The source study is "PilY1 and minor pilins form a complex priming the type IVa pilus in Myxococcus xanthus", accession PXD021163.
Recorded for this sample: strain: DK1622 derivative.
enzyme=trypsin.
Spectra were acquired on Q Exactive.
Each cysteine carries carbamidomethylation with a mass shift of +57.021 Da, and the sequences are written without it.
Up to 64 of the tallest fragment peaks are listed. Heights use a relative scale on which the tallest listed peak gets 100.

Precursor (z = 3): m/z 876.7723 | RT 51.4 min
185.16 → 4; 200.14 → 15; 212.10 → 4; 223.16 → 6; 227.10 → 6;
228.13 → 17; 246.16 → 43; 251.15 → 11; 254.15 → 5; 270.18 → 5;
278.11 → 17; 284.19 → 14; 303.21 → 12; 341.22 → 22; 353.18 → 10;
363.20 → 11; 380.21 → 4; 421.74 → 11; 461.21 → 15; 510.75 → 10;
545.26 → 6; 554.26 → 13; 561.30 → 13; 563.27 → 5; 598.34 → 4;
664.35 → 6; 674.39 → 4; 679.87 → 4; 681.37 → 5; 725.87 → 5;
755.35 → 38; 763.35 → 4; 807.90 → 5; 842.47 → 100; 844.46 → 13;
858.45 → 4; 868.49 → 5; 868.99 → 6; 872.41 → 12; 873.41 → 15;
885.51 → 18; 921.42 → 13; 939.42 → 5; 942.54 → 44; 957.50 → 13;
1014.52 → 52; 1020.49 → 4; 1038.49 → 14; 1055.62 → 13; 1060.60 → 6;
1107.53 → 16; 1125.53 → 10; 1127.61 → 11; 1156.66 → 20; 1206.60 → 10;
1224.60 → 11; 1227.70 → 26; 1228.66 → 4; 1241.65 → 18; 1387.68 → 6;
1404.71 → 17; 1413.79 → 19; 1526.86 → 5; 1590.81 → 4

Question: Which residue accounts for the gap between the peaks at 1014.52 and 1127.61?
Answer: The two peaks differ by 113.09; this matches leucine or isoleucine (L/I), residue mass 113.08.

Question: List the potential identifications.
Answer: HLFGEGNPSVSVYNLGDPALTVDAR
P(correct): 99%

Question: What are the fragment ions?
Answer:
200.14	int NL-CO
212.10	int NP
223.16	a2
228.13	int NL
246.16	y2
251.15	b2
278.11	int YN
380.21	b3-H2O
421.74	y8^2
461.21	b9-H2O^2
510.75	b10-H2O^2
554.26	b11-H2O^2
561.30	y5
563.27	b11^2
674.39	y6
755.35	b7
807.90	b15^2
842.47	y8
921.42	b9-H2O
939.42	b9
957.50	y9
1014.52	y10
1020.49	b10-H2O
1038.49	b10
1107.53	b11-H2O
1125.53	b11
1127.61	y11
1206.60	b12-H2O
1224.60	b12
1241.65	y12
1387.68	b13
1404.71	y13
1590.81	y15

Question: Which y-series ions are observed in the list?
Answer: y2, y5, y6, y8, y9, y10, y11, y12, y13 and y15.